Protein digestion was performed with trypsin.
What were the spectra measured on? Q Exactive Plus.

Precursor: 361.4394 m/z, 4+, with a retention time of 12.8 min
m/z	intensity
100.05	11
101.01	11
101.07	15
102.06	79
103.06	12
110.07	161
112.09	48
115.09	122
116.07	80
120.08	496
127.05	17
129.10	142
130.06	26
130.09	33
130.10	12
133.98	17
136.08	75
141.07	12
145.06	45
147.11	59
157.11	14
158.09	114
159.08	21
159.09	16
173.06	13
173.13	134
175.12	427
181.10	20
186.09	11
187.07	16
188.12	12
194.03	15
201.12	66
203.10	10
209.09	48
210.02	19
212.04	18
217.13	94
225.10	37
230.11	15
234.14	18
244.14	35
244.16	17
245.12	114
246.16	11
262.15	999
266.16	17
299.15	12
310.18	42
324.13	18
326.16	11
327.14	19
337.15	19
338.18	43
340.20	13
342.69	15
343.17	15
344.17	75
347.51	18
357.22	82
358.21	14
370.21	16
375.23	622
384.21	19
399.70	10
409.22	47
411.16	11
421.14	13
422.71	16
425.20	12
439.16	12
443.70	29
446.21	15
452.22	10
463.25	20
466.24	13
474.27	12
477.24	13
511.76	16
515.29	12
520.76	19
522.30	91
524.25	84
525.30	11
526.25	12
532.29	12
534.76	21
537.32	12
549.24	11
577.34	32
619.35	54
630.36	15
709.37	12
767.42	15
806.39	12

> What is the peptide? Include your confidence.
DGEHKKEPFLSR
Estimated probability: 0.99
Lower-ranked matches: -

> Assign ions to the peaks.
175.12 y(1) +R, 262.15 y(2) +S, 375.23 y(3) +L, 188.12 y(3)^2, 522.30 y(4) +F, 619.35 y(5) +P, 310.18 y(5)^2, 173.06 b(2) +DG, 439.16 b(4) +EH, 534.76 b(9)^2, 157.11 y(1)-H2O, 158.09 y(1)-NH3, 244.14 y(2)-H2O, 245.12 y(2)-NH3, 357.22 y(3)-H2O, 421.14 b(4)-H2O, 549.24 b(5)-H2O, 452.22 b(8)-H2O^2, 145.06 a(2), 411.16 a(4), 159.08 int GE-CO, 173.13 int LS-CO, 187.07 int GE, 201.12 int LS, 266.16 int HK, 324.13 int GEH, 358.21 int PFL, 102.06 imm(E), 110.07 imm(H), 112.09 imm(R-NH3), 120.08 imm(F)

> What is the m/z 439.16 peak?
Peak m/z 439.16 -> b(4): the first 4 residues (DGEH), charge 1+.

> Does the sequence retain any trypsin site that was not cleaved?
After K5 and K6; 2 in total.

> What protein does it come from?
Glutathione S-transferase F2 (GSTF2, P46422), residues 38 to 49; it is shared, with other genes numbering 6.